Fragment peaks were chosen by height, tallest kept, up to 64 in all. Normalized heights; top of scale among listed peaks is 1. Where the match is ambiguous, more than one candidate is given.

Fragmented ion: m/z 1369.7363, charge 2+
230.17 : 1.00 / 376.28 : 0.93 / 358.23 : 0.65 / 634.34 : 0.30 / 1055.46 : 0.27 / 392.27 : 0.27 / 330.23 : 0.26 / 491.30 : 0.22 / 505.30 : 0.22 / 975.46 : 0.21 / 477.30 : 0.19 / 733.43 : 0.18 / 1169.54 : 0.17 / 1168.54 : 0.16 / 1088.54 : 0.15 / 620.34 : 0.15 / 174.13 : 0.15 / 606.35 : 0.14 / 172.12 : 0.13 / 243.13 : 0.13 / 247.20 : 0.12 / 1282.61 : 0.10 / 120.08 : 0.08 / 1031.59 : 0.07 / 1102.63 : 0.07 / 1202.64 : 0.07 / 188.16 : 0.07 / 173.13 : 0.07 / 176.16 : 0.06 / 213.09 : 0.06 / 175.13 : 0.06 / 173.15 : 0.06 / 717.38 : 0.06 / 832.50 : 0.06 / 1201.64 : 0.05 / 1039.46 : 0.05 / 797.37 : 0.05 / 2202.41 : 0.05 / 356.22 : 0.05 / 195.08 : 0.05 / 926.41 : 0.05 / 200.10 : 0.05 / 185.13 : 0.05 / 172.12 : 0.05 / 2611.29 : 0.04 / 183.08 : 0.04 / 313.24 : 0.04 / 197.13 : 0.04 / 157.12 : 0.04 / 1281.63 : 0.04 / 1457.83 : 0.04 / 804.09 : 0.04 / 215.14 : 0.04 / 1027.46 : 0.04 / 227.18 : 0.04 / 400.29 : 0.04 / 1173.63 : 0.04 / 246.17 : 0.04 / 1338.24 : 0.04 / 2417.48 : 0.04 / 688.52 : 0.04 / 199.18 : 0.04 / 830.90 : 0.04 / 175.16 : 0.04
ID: [+229.1629]-QFEM[+31.9898]EELILELAAQVLEDK[+229.1629]
Chance of being right: 90%
Other possibilities: none close
Monoisotopic mass: 2737.4501 Da | Measured neutral mass: 2737.458 Da | Order not fixed by the main ion series: L9-L11, A13-Q14
Fragment annotation:
Imm-F: 120.08
internal-LA: 185.13
internal-LI-CO: 199.18
internal-AQ: 200.10
internal-EL-CO: 215.14
internal-LI: 227.18
whole tag: 230.17
internal-EL: 243.13
a_1: 330.23
internal-ELI: 356.22
b_1: 358.23
y_1: 376.28
a_2: 477.30
y_2: 491.30
b_2: 505.30
a_3: 606.35
y_3: 620.34
b_3: 634.34
y_4: 733.43
b_4: 797.37
y_5: 832.50
b_5: 926.41
a_6: 1027.46
y_7: 1031.59
b_6: 1055.46
y_8: 1102.63
b_7: 1168.54
b_7+i: 1169.54
b_8: 1281.63

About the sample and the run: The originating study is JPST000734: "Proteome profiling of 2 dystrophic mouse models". The sample was obtained from Mus musculus. Proteolysis: trypsin. Mass spectrometer: Q Exactive. Fragmentation method: HCD.